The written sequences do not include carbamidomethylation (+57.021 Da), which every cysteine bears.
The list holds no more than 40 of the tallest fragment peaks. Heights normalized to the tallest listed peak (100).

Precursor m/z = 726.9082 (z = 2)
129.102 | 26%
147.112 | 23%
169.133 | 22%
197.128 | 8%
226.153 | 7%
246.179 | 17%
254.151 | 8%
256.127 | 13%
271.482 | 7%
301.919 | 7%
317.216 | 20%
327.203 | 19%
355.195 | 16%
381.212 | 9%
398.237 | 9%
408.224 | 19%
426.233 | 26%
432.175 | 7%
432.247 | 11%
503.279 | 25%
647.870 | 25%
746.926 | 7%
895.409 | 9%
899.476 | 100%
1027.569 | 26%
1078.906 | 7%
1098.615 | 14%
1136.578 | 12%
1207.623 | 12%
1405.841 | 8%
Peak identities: 147.112 = y1+ +K; 246.179 = y2+ +V; 317.216 = y3+ +A; 432.247 = y4+ +D; 503.279 = y5+ +A; 899.476 = y9+; 1027.569 = y10+ +K; 1098.615 = y11+ +A; 647.870 = y13++ +PV; 256.127 = b3+ +TGP; 355.195 = b4+ +V; 426.233 = b5+ +A; 1136.578 = b12+; 1207.623 = b13+ +A; 129.102 = y1-H2O+; 408.224 = b5-H2O+; 398.237 = a5+; 169.133 = int. PV-CO; 197.128 = int. PV; 226.153 = int. KP
Sequence: TGPVAKPLADADAVK 99%
Precursor mass error: +2.4 ppm | Share of listed intensity explained: 83% | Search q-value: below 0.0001 | Protein: Protein disulfide-isomerase 2 (pdi-2, Q17770) | Residues: 129-143 | Taxon: Caenorhabditis elegans

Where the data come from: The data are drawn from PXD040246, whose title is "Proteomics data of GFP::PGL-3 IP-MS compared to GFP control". The sample material stems from Caenorhabditis elegans. Conditions of this sample: material: embryos; treatment: heat stress (26 °C); extract: GFP-Trap immunoprecipitation. The protease here was trypsin. Instrument and fragmentation method: Orbitrap Exploris 480, HCD.